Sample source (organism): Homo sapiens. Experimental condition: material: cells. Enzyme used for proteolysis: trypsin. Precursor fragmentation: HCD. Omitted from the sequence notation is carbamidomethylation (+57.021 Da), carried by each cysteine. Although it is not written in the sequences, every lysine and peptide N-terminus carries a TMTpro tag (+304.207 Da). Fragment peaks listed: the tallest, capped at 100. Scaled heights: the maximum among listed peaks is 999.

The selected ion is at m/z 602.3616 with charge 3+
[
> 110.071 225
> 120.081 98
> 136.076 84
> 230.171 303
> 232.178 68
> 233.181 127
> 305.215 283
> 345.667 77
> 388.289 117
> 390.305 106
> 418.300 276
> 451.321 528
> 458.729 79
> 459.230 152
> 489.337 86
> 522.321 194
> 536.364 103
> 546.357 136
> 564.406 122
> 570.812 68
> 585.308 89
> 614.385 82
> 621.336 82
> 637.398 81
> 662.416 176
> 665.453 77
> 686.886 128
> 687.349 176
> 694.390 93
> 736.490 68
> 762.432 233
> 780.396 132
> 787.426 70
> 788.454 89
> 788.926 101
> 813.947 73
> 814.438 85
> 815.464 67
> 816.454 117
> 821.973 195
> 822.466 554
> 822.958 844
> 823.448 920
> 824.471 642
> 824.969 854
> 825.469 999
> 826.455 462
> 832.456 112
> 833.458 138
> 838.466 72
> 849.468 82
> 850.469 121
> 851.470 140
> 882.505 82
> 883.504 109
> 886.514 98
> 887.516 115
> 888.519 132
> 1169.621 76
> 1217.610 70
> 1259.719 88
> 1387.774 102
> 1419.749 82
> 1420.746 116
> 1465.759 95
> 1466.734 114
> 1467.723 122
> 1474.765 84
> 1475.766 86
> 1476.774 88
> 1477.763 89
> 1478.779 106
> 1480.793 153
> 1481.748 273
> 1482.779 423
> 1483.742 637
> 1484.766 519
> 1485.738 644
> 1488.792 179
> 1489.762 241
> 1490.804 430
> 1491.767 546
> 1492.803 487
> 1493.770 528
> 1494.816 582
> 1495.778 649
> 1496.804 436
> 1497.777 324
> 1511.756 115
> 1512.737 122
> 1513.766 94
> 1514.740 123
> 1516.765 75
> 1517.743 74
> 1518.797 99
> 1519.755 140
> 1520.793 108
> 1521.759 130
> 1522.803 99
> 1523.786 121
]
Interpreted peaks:
451.321	y1
305.215	cleaved tag
418.300	b1
762.432	b4
522.321	y3^2
546.357	b2
390.305	a1
1387.774	y6
694.390	y6^2
1259.719	y5
Candidate: LQSECKK
Confidence: more likely than not, 80%
Alternative assignments: other [less likely, 20%]
Measured neutral mass: 1804.063 Da